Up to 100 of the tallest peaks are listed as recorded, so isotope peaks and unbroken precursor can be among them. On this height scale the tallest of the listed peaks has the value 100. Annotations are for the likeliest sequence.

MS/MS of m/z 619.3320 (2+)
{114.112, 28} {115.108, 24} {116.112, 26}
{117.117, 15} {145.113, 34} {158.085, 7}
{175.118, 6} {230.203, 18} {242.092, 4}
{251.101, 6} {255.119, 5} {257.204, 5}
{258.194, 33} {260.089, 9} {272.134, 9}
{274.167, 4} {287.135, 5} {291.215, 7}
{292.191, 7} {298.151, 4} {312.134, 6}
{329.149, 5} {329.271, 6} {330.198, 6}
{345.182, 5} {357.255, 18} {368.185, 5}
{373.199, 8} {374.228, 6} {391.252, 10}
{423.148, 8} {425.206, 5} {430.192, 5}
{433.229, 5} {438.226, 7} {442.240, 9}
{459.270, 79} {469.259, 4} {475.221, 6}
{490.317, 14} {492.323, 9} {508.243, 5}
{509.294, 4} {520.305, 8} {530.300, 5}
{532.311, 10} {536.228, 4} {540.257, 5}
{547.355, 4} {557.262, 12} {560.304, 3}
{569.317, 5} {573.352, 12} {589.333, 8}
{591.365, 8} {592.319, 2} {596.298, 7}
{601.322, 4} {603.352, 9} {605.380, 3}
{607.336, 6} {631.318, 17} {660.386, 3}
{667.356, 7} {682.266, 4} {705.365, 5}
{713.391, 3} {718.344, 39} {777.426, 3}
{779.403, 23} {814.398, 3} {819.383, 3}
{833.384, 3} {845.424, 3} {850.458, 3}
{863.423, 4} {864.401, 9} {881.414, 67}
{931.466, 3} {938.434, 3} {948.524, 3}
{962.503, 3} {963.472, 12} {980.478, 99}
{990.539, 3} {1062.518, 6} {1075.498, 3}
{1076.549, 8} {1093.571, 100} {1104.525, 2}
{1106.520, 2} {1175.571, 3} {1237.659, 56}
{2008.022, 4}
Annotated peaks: 175.118: y1 +R | 459.270: y4 +LGN | 631.318: y6 +GD | 718.344: y7 +S | 881.414: y8 +Y | 980.478: y9 +V | 258.194: b1 +(+144.10)-I | 357.255: b2 +V | 779.403: b6 | 272.134: y2-NH3 | 442.240: y4-NH3 | 557.262: y5-NH3 | 864.401: y8-NH3 | 963.472: y9-NH3 | 329.271: a2 | 492.323: a3 | 1237.659: p | 251.101: int YS | 260.089: int SGD | 423.148: int YSGD | 114.112: tag reporter | 115.108: tag reporter | 116.112: tag reporter | 117.117: tag reporter
ID: (+144.10)-IVYSGDLGNR (very strong, 99%)
Modifications: an iTRAQ 4-plex tag on the N-terminus
Chemical formula: C51[13C]3H88N15[15N]O17
Error: -7.3 ppm
Explained intensity: 56%
Backbone bonds with an ion: 6 of 9
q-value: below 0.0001
Protein: MBL fold metallo-hydrolase (DN052_09730, A0A2W1K1W4)

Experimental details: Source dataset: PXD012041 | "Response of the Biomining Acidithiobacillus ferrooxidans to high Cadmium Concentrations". Source species: Acidithiobacillus ferrooxidans ATCC 53993. Recorded for this sample: strain: ATCC 53993; material: cells; itraq mix: control (114), adapted to 100 mM CdSO4 (115), 60 min shock in 75 mM CdSO4 (116). Protein cleavage by trypsin. Which instrument? TripleTOF 5600.